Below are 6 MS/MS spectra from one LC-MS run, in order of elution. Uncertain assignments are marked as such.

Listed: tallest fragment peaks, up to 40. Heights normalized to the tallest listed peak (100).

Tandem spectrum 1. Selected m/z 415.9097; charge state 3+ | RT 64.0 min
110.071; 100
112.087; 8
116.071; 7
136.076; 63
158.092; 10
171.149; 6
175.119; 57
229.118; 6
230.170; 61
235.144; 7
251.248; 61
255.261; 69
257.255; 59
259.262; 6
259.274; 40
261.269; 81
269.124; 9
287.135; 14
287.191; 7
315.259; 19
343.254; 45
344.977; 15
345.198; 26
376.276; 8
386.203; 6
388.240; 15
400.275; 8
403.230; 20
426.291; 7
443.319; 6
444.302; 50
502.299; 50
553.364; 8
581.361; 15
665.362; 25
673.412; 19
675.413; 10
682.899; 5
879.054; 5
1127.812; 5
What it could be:
- [+229.1629]-ITHYVVER - 95%
Chemical formula: C54[13C]4H93N14[15N]O15
Backbone bonds with an ion: 6 of 7
Residues the ladder does not order: V6-E7
Marked peaks:
110.071 Imm-H
112.087 Imm-R-17
136.076 Imm-Y
158.092 y1-17
175.119 y1
229.118 int. VE
230.170 cleaved tag
287.135 y2-17
315.259 a1
343.254 b1
386.203 y3-17
403.230 y3
426.291 b2-18
444.302 b2
502.299 y4
553.364 a3
581.361 b3
665.362 y5

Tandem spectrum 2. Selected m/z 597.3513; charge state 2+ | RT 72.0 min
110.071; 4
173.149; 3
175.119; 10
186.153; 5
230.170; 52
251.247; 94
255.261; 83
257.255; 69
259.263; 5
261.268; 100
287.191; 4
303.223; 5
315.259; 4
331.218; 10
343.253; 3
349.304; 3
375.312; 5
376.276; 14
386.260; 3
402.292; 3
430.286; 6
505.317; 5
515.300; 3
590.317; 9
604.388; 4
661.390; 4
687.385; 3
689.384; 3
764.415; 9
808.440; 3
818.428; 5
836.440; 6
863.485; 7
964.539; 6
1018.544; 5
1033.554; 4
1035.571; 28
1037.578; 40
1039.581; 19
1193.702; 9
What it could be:
- [+229.1629]-GVETAMK[+229.1629] - 65%
Marked peaks:
230.170 cleaved tag
287.191 b1
376.276 y1
386.260 b2
515.300 b3
661.390 y4-18
687.385 b5
808.440 y5
818.428 b6
1193.702 parent

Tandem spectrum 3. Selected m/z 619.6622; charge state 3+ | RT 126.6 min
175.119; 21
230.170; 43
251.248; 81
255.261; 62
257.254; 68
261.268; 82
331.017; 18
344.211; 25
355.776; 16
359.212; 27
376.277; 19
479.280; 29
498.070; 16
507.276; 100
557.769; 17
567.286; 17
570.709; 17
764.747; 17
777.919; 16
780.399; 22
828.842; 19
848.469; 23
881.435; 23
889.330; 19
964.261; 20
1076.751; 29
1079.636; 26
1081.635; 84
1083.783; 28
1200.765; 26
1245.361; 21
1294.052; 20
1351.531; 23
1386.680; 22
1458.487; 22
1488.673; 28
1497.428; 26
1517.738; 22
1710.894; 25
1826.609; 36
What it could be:
- [+229.1629]-NYILDQTNVYASAR - 99%
Chemical formula: C79[13C]4H130N21[15N]O26
Backbone bonds with an ion: 7 of 13
From protein: Heterogeneous nuclear ribonucleoprotein U-like protein 1 (MGAL_10B089237, A0A8B6GMB0)
Protein positions: 502-515
Residues the ladder does not order: I3-D5, N8-V9, Y10-A13
Marked peaks:
175.119 y1
230.170 cleaved tag
344.211 b1
479.280 a2
507.276 b2
567.286 y5
780.399 y7
848.469 b5
881.435 y8

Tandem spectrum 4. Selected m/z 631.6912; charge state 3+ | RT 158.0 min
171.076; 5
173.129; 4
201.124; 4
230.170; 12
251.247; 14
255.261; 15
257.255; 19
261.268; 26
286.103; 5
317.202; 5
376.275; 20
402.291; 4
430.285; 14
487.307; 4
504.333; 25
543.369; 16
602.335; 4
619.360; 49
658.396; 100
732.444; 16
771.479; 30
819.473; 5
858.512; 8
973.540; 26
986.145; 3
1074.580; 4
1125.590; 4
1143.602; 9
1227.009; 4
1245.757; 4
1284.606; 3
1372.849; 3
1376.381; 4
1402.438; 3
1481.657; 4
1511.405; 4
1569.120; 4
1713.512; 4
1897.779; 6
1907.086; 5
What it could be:
- [+229.1629]-SLLDLSDTSIDQK[+229.1629] - 99%
Chemical formula: C76[13C]8H143N17[15N]2O29
Backbone bonds with an ion: 12 of 12
From protein: NAD(P)H oxidase (H2O2-forming) (MGAL_10B090349, A0A8B6GX76)
Protein positions: 935-947
Residues the ladder does not order: none
Marked peaks:
173.129 int. LS-28
201.124 int. LS
230.170 cleaved tag
317.202 b1
376.275 y1
402.291 a2
430.285 b2
487.307 y2-17
504.333 y2
543.369 b3
602.335 y3-17
619.360 y3
658.396 b4
732.444 y4
771.479 b5
819.473 y5
858.512 b6
973.540 b7
1074.580 b8
1143.602 b9-18

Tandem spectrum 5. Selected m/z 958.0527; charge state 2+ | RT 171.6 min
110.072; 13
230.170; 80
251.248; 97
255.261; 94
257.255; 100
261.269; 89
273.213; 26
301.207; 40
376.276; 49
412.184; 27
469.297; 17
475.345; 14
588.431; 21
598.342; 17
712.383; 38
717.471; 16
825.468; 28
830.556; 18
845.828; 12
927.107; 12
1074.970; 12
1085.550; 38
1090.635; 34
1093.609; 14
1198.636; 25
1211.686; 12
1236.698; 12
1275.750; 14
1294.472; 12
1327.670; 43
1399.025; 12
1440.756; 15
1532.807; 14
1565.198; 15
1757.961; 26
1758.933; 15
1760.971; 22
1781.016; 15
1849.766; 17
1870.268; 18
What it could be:
- [+229.1629]-APAENIMELELVK[+229.1629] - 99%
Chemical formula: C80[13C]8H149N17[15N]2O25S
Backbone bonds with an ion: 10 of 12
From protein: Disks large protein 1 (MGAL_10B041582, A0A8B6ENN7)
Protein positions: 175-187
Residues the ladder does not order: P2-A3, M7-E8
Marked peaks:
230.170 cleaved tag
273.213 a1
301.207 b1
376.276 y1
412.184 int. PAEN
469.297 b3
475.345 y2
588.431 y3
598.342 b4
712.383 b5
717.471 y4
825.468 b6
830.556 y5
1085.550 b8
1090.635 y7
1198.636 b9
1327.670 b10
1440.756 b11

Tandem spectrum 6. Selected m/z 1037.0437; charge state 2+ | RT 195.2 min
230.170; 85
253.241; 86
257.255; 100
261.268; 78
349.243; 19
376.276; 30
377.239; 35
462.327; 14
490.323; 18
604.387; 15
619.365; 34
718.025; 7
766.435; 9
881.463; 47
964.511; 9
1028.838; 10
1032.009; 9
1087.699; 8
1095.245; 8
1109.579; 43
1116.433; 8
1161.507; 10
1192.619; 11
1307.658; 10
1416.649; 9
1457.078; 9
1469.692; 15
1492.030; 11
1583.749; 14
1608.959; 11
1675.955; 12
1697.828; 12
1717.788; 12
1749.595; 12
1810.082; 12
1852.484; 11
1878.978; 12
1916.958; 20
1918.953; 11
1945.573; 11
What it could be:
- [+229.1629]-FLEFDLDTSGDIDK[+229.1629] - 99%
Chemical formula: C88[13C]8H147N17[15N]2O31
Backbone bonds with an ion: 8 of 13
From protein: Allograft inflammatory factor-1 (A0A0C5PIV4)
Protein positions: 59-72
Residues the ladder does not order: L6-D7, T8-D11, I12-D13
Marked peaks:
230.170 cleaved tag
349.243 a1
376.276 y1
377.239 b1
462.327 a2
490.323 b2
604.387 y3
619.365 b3
766.435 b4
881.463 b5
964.511 y7
1109.579 b7
1192.619 y9
1307.658 y10
1469.692 b11
1583.749 y12
1697.828 b13

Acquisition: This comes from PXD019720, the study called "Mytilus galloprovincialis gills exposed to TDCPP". The analysed material came from Mytilus galloprovincialis. Digestion of the proteins employed trypsin. Source instrument: LTQ Orbitrap Elite.